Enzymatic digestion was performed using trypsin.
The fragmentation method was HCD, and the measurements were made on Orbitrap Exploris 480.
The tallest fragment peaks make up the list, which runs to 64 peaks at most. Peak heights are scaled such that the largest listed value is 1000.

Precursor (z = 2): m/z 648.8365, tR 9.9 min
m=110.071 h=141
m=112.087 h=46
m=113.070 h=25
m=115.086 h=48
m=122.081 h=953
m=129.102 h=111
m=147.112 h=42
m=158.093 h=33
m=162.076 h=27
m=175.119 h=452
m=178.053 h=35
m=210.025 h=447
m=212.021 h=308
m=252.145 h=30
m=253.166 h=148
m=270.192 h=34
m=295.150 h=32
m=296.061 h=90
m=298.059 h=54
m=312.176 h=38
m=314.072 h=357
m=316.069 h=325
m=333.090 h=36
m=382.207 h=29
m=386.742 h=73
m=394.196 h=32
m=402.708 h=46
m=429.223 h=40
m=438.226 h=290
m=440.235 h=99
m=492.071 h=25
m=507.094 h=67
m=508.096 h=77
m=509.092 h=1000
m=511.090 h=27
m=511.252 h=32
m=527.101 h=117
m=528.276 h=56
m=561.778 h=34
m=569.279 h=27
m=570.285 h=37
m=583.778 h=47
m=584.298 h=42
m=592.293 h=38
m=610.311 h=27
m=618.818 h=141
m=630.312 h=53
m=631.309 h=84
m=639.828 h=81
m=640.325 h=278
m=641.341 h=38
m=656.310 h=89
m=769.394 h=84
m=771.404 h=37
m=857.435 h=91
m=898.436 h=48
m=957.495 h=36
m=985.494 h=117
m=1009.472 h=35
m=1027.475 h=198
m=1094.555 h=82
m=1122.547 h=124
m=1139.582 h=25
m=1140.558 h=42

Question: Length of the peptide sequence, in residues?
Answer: It has 10 residues.

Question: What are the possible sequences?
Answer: LREEISEQHR
Conf.: very high

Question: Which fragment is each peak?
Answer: imm. H at 110.071; imm. R-NH3 at 112.087; y1-NH3 at 158.093; y1 at 175.119; b2-NH3 at 253.166; b2 at 270.192; y2-NH3 at 295.150; y2 at 312.176; b3-NH3 at 382.207; b7++ at 429.223; y3 at 440.235; b4-NH3 at 511.252; b4 at 528.276; b9++ at 561.778; y4 at 569.279; y9-NH3++ at 583.778; y9++ at 592.293; precursor-H2O++ at 639.828; precursor-NH3++ at 640.325; y5 at 656.310; y6 at 769.394; b7 at 857.435; y7 at 898.436; a8 at 957.495; b8 at 985.494; y8-H2O at 1009.472; y8 at 1027.475; a9 at 1094.555; b9 at 1122.547

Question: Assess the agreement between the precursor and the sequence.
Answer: Against the calculated m/z of 648.8364, the error is +0.2 ppm.

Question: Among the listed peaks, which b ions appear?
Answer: b2, b4, b7, b8 and b9.

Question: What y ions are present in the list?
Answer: y1, y2, y3, y4, y5, y6, y7, y8 and y9.

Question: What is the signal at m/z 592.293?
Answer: The peak at m/z 592.293 belongs to y9++, i.e. the last 9 residues (REEISEQHR), charge 2+.